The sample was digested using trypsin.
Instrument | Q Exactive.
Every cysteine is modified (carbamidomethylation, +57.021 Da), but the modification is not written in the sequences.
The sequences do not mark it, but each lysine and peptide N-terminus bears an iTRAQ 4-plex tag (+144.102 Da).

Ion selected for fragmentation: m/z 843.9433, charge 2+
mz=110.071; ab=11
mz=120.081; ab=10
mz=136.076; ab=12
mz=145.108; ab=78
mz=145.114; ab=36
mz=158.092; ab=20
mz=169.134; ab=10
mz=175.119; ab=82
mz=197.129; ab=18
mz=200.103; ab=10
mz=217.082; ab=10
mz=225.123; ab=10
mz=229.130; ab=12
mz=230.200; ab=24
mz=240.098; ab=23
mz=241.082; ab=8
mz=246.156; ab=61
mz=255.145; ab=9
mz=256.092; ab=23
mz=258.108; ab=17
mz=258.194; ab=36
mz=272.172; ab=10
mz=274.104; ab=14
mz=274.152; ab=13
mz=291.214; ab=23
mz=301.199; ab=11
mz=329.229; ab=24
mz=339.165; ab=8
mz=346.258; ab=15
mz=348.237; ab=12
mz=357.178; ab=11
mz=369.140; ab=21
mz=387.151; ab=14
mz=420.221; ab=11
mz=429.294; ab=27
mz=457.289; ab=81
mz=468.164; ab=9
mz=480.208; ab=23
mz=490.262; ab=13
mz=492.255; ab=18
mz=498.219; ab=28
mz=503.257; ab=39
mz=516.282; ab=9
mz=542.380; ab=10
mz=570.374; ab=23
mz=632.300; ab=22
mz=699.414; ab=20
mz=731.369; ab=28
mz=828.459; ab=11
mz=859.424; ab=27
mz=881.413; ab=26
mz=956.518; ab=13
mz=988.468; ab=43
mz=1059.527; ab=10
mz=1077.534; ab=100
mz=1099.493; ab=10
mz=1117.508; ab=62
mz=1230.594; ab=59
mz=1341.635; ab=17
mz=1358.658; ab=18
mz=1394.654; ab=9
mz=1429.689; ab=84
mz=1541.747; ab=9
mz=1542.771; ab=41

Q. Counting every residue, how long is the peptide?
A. The peptide is 13 residues long.

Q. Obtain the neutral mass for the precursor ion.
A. 1685.872 Da [(m/z − 1.00728) × 2].

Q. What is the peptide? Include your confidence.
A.
1. IAQLEEQVEQEAR (confidence 99%)

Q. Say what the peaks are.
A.
* 145.108 = cleaved tag
* 158.092 = y1-NH3+
* 175.119 = y1+
* 200.103 = int. AQ
* 229.130 = y2-NH3+
* 230.200 = a1+
* 240.098 = int. EQ-H2O
* 246.156 = y2+
* 258.108 = int. EQ
* 258.194 = b1+
* 329.229 = b2+
* 357.178 = y6-H2O++
* 369.140 = int. EEQ-H2O
* 387.151 = int. EEQ
* 429.294 = a3+
* 457.289 = b3+
* 503.257 = y4+
* 542.380 = a4+
* 570.374 = b4+
* 632.300 = y5+
* 699.414 = b5+
* 731.369 = y6+
* 828.459 = b6+
* 859.424 = y7+
* 956.518 = b7+
* 988.468 = y8+
* 1099.493 = y9-H2O+
* 1117.508 = y9+
* 1230.594 = y10+
* 1341.635 = y11-NH3+
* 1358.658 = y11+
* 1429.689 = y12+

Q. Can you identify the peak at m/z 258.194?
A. Identity of m/z 258.194: b1+ - the first residue (I), charge 1+.

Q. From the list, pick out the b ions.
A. b1, b2, b3, b4, b5, b6 and b7.